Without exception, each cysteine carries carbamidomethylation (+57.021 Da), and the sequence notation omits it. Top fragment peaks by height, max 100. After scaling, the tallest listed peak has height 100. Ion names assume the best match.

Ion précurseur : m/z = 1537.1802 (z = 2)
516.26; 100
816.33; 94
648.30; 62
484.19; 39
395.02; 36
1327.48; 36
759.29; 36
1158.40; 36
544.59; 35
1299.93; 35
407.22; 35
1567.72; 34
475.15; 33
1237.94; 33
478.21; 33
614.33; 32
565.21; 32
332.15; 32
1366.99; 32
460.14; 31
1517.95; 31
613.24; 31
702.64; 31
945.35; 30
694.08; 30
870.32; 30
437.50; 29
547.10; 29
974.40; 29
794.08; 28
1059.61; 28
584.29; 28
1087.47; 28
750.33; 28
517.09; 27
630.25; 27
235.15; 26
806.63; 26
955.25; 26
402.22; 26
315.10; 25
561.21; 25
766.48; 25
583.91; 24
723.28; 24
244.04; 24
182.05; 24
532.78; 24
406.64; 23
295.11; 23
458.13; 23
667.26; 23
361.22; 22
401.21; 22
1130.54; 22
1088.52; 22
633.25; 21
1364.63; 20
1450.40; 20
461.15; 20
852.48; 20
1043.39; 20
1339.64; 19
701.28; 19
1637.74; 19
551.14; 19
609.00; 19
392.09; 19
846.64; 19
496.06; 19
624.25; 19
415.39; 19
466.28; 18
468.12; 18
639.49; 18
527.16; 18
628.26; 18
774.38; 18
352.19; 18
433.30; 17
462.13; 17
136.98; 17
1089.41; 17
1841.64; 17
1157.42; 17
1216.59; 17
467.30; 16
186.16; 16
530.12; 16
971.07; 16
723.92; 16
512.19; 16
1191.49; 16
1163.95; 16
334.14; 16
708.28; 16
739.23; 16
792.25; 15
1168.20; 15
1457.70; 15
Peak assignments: 332.15: y(3) +QGK, 516.26: y(5) +PS, 630.25: y(6) +N, 759.29: y(7) +E, 816.33: y(8) +G, 945.35: y(9) +E, 1087.47: y(11) +AA, 1567.72: y(15), 1168.20: y(22)²⁺, 244.04: b(2) +DQ, 407.22: b(3) +Y, 478.21: b(4) +A, 739.23: b(6) +CT, 186.16: y(2)-H2O, 315.10: y(3)-NH3, 401.21: y(4)-H2O, 402.22: y(4)-NH3, 613.24: y(6)-NH3, 1637.74: y(16)-NH3, 460.14: b(4)-H2O, 517.09: y(5) M+1, 1088.52: y(11) M+1
Proposed sequence: DQYACTYSPFSVSFGYLAAEGENPSQGK
How sure: 90%
Calculated mass: 3072.3447 Da; Error: +0.4 ppm; Matched intensity: 28%; Bond coverage: 12 of 27; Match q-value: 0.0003; From protein: Carbohydrate-selective porin OprB (Tery_1234, Q116J0); Residues: 393-420; Precursor neutral mass: 3072.346 Da; Residues whose order the peaks leave open: D1-Q2, C5-T6, Y7-S13, F14-L17, P24-S25, Q26-K28

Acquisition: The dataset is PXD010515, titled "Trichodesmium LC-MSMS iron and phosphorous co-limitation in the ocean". The sample comes from Trichodesmium erythraeum IMS101. Sample details: strain: IMS101. Peptides were generated by digestion with trypsin. Note that the instrument was Orbitrap Fusion. Fragment masses are of low resolution, good to about 0.5 m/z.